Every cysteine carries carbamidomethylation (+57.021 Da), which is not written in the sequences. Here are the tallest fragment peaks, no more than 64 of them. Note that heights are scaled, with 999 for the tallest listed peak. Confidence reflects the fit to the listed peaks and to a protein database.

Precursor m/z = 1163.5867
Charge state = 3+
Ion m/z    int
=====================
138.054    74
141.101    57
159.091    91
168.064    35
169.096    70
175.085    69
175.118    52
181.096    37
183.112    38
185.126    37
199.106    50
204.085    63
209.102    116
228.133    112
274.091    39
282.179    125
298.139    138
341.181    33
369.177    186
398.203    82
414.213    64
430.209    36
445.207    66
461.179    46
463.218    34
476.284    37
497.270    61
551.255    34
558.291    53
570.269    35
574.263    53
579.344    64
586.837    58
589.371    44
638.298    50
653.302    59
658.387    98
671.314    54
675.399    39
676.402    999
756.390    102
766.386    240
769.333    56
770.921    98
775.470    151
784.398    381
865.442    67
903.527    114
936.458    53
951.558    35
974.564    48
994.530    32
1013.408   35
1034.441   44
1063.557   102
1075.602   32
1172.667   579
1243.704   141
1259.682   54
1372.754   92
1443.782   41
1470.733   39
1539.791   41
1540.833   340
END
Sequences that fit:
1. HAPTYTIPLS(+79.97)PVLS(+79.97)PTLPAEAPTAQVPPSLPR(+10.01): probable, 95%
Mods: phosphorylation on S10, phosphorylation on S14 and a heavy SILAC label on R32
Precursor error: -1.4 ppm
Matched intensity: 79%
Bond coverage: 19 of 31
What each peak is: 141.101 [internal AP-CO] | 169.096 [internal AP] | 181.096 [internal PT-H2O] | 185.126 [y1] | 199.106 [internal PT] | 209.102 [b2] | 228.133 [internal QV] | 282.179 [y2] | 298.139 [internal PAE] | 341.181 [internal APTA] | 369.177 [internal PAEA] | 398.203 [internal PTAQ] | 463.218 [internal PTYT] | 497.270 [internal PTAQV] | 570.269 [b5] | 574.263 [internal PLS(+79.97)PV] | 579.344 [y5] | 586.837 [y11++] | 653.302 [b6-H2O] | 658.387 [y6-H2O] | 671.314 [b6] | 676.402 [y6] | 766.386 [b7-H2O] | 770.921 [y15++] | 775.470 [y7] | 784.398 [b7] | 903.527 [y8] | 974.564 [y9] | 994.530 [b9] | 1063.557 [b10-H3PO4] | 1075.602 [y10] | 1172.667 [y11] | 1243.704 [y12] | 1259.682 [b12-H3PO4] | 1372.754 [y13] | 1443.782 [y14] | 1470.733 [b13] | 1540.833 [y15]

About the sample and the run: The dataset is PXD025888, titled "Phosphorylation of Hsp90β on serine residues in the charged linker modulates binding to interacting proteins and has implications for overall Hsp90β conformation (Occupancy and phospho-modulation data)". Organism: Homo sapiens. MS/MS acquired on Orbitrap Fusion.